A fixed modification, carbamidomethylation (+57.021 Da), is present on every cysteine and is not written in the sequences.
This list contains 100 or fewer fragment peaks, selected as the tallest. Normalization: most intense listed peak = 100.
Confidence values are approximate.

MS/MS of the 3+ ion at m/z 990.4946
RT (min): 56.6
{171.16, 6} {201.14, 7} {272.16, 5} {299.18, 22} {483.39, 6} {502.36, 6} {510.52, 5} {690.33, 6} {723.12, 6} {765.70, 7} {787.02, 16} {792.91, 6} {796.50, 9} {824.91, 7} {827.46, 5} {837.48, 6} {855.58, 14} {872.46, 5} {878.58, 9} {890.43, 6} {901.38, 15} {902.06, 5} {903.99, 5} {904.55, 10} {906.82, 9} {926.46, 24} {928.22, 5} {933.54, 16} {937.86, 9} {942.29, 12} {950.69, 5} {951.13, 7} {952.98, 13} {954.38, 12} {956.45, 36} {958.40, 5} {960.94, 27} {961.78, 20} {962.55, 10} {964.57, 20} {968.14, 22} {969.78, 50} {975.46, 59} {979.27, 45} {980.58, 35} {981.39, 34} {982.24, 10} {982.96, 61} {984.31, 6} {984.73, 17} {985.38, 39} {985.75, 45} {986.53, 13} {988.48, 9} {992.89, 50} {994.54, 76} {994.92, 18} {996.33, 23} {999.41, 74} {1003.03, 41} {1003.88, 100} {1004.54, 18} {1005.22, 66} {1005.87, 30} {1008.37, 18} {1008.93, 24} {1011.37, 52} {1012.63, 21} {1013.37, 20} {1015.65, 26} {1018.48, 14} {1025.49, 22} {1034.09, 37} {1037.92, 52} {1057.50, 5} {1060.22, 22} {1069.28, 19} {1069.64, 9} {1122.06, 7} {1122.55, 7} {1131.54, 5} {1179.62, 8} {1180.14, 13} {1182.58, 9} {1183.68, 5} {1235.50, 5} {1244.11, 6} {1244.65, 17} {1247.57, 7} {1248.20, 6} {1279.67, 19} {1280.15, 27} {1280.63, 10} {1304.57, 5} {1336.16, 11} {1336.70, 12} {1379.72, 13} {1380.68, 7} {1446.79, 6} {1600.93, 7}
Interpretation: VAQIAEDEDVDAIAM(ox)SLLNGAHGTLFPR (highly likely)
Modified residues: oxidation on M15
Calculated monoisotopic mass: 2968.4600 Da
Cleavages seen: 16 of 27
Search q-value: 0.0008
From protein: Cobalamin B12-binding domain protein (Nmar_0958, A9A2E3)
Species: Nitrosopumilus maritimus
Precursor neutral mass: 2968.462 Da
Peak annotations: y2 272.16, y6 690.33, y7 827.46, y10 1069.64, y11 1182.58, y14++ 765.70, y15 1600.93, y18++ 950.69, y20++ 1057.50, y21++ 1122.06, y22++ 1179.62, y22+++ 787.02, y23++ 1244.11, y24++ 1279.67, y25++ 1336.16, b2 171.16, b3 299.18, b5 483.39, b19++ 1008.37, b9-NH3 954.38, b22-H2O++ 1131.54, prec-H2O+++ 984.73, y11 iso1 1183.68

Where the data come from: The sample is from Nitrosopumilus maritimus SCM1. Conditions of this sample: strain: SCM1; material: whole cells; medium: trace metal clean medium with 1 mM ammonia. Digestion: trypsin. Spectrometer: Orbitrap Fusion. Fragments were measured at unit resolution, so match them within 0.5 m/z.